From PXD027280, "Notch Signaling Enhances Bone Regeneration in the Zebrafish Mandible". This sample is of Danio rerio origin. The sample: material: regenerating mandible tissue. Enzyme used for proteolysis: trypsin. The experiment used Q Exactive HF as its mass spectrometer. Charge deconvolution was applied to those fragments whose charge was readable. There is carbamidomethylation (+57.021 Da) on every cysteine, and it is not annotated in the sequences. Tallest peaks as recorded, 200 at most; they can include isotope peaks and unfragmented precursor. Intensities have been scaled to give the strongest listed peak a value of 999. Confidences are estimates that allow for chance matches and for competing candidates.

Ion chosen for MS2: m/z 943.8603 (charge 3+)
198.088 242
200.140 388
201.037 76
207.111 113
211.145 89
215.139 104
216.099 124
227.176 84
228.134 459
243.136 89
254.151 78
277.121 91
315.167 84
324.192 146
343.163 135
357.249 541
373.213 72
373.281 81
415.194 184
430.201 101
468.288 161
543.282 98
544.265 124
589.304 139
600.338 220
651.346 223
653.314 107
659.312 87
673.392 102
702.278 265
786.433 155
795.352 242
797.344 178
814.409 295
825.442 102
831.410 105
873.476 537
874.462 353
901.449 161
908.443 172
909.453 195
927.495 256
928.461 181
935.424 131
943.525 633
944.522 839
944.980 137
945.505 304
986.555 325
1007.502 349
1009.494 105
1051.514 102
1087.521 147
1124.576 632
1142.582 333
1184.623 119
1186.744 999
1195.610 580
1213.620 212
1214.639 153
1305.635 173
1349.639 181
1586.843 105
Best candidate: HTVALEYINTAIESTPTLIELFLIK, good
Modifications: none; Elemental formula: C132H213N29O39; Intensity explained: 25%; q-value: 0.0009; From protein: N-alpha-acetyltransferase 15, NatA auxiliary subunit a (naa15a, F1QE25); Position in protein: 390-414; Taxon: Danio rerio; Stretches of unproven order: H1-E6, N9-T10, I12-T15, P16-F22, L23-K25
Annotation:
- 373.281: y3
- 651.346: b6
- 814.409: b7
- 927.495: b8
- 1124.576: b10-H2O
- 1142.582: b10
- 1186.744: y10
- 1195.610: b11-H2O
- 1213.620: b11